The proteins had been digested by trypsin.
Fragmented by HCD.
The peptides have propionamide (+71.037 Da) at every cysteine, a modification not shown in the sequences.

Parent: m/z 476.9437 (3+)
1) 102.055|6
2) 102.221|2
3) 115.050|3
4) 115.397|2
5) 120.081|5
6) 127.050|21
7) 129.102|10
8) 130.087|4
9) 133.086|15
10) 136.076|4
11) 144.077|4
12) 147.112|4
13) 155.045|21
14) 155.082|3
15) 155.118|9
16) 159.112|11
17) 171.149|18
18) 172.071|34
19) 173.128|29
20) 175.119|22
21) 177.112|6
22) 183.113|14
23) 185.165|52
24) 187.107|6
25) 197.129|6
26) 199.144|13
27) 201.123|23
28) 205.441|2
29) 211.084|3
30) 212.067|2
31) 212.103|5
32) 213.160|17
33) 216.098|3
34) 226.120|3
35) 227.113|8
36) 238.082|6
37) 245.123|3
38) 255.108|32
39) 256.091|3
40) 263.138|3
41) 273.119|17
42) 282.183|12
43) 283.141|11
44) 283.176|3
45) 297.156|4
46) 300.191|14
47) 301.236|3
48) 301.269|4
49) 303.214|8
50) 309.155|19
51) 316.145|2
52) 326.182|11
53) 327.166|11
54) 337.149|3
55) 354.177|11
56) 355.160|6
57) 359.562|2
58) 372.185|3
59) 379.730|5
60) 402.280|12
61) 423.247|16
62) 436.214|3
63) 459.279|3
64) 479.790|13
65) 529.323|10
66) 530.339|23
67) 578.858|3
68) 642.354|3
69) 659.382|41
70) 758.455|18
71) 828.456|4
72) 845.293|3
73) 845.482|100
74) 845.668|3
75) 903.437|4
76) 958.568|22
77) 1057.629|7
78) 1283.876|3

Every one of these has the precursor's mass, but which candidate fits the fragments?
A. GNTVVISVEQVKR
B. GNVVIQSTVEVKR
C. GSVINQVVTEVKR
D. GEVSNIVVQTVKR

A, that is, GNTVVISVEQVKR.

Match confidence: 99%
Ion assignments:
y1: 175.119
y2: 303.214
y3: 402.280
y4: 530.339
y5: 659.382
y6: 758.455
y6 2+: 379.730
y7: 845.482
y7 2+: 423.247
y8: 958.568
y8 2+: 479.790
y9: 1057.629
y9 2+: 529.323
y10 2+: 578.858
b2: 172.071
b3: 273.119
b4: 372.185
y5-NH3: 642.354
y7-NH3: 828.456
b2-NH3: 155.045
b3-H2O: 255.108
b3-NH3: 256.091
b4-H2O: 354.177
b4-NH3: 355.160
a2: 144.077
a3: 245.123
internal SV-CO: 159.112
internal VV-CO: 171.149
internal TV-CO: 173.128
internal TV-H2O: 183.113
internal VI-CO: 185.165
internal SV: 187.107
internal VV: 199.144
internal TV: 201.123
internal VI: 213.160
internal NT: 216.098
internal TVV-H2O: 282.183
internal TVV: 300.191
imm E: 102.055